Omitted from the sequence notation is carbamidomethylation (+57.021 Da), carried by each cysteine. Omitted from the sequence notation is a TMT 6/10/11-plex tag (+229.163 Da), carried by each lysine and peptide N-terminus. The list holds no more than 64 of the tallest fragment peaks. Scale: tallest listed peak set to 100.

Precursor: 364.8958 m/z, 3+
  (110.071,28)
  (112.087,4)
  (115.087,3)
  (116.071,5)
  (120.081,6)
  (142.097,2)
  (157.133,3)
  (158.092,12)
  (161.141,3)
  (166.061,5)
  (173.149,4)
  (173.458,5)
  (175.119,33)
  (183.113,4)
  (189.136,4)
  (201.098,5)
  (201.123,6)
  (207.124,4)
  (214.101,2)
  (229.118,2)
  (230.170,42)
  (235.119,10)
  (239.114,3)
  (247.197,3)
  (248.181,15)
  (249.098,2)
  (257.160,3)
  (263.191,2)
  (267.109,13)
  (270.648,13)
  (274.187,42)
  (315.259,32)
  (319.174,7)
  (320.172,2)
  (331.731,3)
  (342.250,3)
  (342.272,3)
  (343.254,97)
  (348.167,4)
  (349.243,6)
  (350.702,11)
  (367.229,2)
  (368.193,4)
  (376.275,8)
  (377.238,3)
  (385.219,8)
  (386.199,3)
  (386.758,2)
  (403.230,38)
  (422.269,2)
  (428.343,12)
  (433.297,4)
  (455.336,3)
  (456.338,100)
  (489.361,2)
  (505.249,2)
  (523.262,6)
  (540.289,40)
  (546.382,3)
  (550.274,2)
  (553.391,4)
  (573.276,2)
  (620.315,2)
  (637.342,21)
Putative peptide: LLPHEVR
Chance of being right: 99%
Mods: only the fixed ones
Molecular formula: C47[13C]4H86N13[15N]O12
Calculated monoisotopic mass: 1091.6654 Da
Precursor error: +0.1 ppm
Intensity explained: 80%
From protein: ATPase GET3 (GET3, O43681)
Location: 320-326
Observed mass: 1091.666 Da
Peptide ends: one end was not made by the enzyme
Interpreted peaks:
  110.071 immonium H
  112.087 immonium R-NH3
  158.092 y1-NH3
  175.119 y1
  201.123 int. EV-CO
  207.124 int. PH-CO
  229.118 int. EV
  230.170 tag ion
  235.119 int. PH
  239.114 int. HE-CO
  249.098 int. HE-H2O
  257.160 y2-NH3
  267.109 int. HE
  270.648 y4²⁺
  274.187 y2
  315.259 a1
  319.174 y5²⁺
  343.254 b1
  385.219 y3-H2O
  386.199 y3-NH3
  403.230 y3
  428.343 a2
  456.338 b2
  523.262 y4-NH3
  540.289 y4
  553.391 b3
  620.315 y5-NH3
  637.342 y5

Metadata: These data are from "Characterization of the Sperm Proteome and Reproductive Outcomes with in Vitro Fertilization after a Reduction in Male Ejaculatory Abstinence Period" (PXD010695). The sample derives from Homo sapiens. Recorded for this sample: material: sperm from semen; clinical group: normal. The protein sample was treated with trypsin for digestion. Instrument: Orbitrap Fusion; fragmentation: HCD.